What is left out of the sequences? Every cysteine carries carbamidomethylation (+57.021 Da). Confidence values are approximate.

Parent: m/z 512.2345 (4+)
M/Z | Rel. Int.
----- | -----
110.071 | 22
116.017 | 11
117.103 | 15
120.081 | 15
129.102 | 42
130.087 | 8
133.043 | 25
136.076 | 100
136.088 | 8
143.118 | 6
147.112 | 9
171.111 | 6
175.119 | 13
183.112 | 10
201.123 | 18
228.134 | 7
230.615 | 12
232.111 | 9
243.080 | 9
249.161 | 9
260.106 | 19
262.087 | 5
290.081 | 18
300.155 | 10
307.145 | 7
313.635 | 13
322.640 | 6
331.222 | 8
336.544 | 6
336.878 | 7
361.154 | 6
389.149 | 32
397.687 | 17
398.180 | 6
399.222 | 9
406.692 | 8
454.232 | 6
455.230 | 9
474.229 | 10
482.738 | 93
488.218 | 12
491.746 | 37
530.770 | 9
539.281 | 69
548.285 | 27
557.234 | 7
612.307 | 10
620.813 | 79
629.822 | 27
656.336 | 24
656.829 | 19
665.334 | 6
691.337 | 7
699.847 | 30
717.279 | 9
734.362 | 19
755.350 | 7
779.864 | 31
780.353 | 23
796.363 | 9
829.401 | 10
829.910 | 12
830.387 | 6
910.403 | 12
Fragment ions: none made
Candidate sequences: no peptide assigned

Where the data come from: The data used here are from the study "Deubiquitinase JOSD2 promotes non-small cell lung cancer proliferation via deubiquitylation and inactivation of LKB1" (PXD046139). Sampled organism(s): Homo sapiens. Experimental condition: material: cell lysate affinity pull-down. The protease used was trypsin. The fragmentation method was HCD, and the measurements were made on Q Exactive Plus.